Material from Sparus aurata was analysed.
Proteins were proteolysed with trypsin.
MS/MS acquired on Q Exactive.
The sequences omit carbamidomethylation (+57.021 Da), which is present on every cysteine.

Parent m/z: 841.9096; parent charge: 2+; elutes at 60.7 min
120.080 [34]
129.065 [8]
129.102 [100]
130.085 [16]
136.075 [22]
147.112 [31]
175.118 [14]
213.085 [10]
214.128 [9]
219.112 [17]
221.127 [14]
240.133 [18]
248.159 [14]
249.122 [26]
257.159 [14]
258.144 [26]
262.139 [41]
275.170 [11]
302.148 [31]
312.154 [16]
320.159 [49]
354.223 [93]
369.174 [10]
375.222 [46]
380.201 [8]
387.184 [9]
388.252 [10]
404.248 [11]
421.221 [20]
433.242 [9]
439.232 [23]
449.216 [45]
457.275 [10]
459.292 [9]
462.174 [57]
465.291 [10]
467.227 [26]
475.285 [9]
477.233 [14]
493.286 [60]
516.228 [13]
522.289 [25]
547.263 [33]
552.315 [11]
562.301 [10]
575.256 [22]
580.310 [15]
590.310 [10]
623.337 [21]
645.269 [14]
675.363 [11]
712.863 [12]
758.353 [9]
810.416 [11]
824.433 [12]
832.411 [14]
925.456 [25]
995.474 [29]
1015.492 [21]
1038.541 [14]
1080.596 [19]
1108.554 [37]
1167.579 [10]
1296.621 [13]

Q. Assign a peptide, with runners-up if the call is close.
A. {"[+42.0106]-SEKEEISYSEAIQK": 0.99}

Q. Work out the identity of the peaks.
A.
129.102,y1-H2O
130.085,y1-NH3
136.075,Imm-Y
147.112,y1
257.159,y2-H2O
258.144,y2-NH3
275.170,y2
369.174,b3-H2O
387.184,b3
388.252,y3
459.292,y4
516.228,b4
645.269,b5
675.363,y6
712.863,y12²⁺
758.353,b6
925.456,y8
1038.541,y9
1167.579,y10
1296.621,y11

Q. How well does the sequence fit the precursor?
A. Computed m/z 841.9096, giving 0.0 ppm error.

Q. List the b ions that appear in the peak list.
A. b3, b4, b5 and b6.

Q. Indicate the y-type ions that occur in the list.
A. y1, y2, y3, y4, y6, y8, y9, y10, y11 and y12.

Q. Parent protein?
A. Sulfotransferase (SULT1C4, A0A671YMK0), residues 2 to 15.